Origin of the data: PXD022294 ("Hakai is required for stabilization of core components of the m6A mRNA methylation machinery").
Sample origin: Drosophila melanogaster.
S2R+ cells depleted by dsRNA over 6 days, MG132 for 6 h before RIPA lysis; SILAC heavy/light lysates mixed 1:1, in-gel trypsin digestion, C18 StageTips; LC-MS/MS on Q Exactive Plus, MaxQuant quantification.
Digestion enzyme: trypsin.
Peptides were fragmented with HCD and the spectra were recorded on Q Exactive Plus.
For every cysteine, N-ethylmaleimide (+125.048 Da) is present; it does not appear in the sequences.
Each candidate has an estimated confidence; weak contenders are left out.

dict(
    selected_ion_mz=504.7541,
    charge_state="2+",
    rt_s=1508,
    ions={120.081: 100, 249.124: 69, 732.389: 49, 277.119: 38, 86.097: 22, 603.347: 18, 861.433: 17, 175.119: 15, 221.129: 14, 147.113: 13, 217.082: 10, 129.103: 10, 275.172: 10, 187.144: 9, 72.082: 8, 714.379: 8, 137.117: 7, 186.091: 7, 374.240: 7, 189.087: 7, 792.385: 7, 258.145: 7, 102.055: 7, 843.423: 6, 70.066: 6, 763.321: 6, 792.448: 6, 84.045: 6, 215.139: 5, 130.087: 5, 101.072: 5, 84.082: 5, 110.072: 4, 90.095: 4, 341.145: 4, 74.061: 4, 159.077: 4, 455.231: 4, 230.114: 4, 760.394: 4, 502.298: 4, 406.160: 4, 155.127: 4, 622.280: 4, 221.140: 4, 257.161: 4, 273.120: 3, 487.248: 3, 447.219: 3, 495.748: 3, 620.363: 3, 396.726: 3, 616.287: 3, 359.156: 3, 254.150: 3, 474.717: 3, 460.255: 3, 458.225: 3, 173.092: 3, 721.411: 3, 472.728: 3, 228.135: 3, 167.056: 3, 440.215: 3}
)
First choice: FEETQVQK
Conf.: 0.99
Modifications: none
Calculated mass: 1007.4924 Da
Explained intensity: 68%
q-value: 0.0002
Source protein: Hyrax (hyx, Q9VHI1)
Position in protein: 140-147
Annotated peaks:
147.113,y1 +K
275.172,y2 +Q
374.240,y3 +V
502.298,y4 +Q
603.347,y5 +T
732.389,y6 +E
861.433,y7 +E
277.119,b2 +FE
406.160,b3 +E
129.103,y1-H2O
130.087,y1-NH3
257.161,y2-H2O
258.145,y2-NH3
714.379,y6-H2O
843.423,y7-H2O
249.124,a2
495.748,parent-H2O++
228.135,int(QV)
230.114,int(TQ)
341.145,int(ETQ-H2O)
359.156,int(ETQ)
458.225,int(ETQV)
72.082,imm. V
74.061,imm. T
84.045,imm. E-H2O
84.082,imm. K-NH3
101.072,imm. Q
102.055,imm. E
120.081,imm. F